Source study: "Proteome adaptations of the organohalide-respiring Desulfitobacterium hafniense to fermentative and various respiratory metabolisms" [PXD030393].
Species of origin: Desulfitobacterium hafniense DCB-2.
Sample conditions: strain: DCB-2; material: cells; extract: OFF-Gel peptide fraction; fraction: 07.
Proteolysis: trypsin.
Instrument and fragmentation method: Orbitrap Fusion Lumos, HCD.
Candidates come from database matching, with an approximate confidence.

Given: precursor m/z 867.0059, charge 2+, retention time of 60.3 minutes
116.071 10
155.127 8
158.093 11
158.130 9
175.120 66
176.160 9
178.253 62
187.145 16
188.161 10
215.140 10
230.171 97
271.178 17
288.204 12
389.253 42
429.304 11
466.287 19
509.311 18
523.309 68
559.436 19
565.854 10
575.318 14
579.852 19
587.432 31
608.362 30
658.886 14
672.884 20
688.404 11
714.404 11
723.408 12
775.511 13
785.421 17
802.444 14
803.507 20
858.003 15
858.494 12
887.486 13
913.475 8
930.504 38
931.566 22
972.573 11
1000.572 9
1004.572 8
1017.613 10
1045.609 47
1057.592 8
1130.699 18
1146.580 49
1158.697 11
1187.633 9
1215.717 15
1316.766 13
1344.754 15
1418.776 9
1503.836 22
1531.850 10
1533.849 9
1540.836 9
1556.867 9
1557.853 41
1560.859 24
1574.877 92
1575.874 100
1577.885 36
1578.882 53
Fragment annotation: y1 at 175.120; y2 at 288.204; y3 at 389.253; y5 at 575.318; y6 at 688.404; y7 at 802.444; y8 at 930.504; y10 at 1146.580; b1 at 587.432; b3 at 803.507; b4 at 931.566; b5 at 1045.609; b5(2+) at 523.309; b6 at 1158.697; b6(2+) at 579.852; b7 at 1215.717; b7(2+) at 608.362; b8 at 1344.754; b8(2+) at 672.884; b9(2+) at 723.408; y1-NH3 at 158.093; y2-NH3 at 271.178; y7-NH3 at 785.421; y8-NH3 at 913.475; b9-H2O(2+) at 714.404; a1 at 559.436; a3 at 775.511; a5 at 1017.613; a6 at 1130.699; a8 at 1316.766; precursor-H2O(2+) at 858.003; precursor-NH3(2+) at 858.494; int TL-CO at 187.145; int TL at 215.140; cleaved tag at 230.171
Putative peptide: [+229.1629]-K[+229.1629]SEQNIGETLR
Assignment confidence: 0.99
Mods: a TMT 6/10/11-plex tag on the N-terminus and a TMT 6/10/11-plex tag on K1
Elemental formula: C68[13C]8H131N19[15N]2O24
Calculated monoisotopic mass: 1731.9885 Da
Cleavages seen: 9 of 10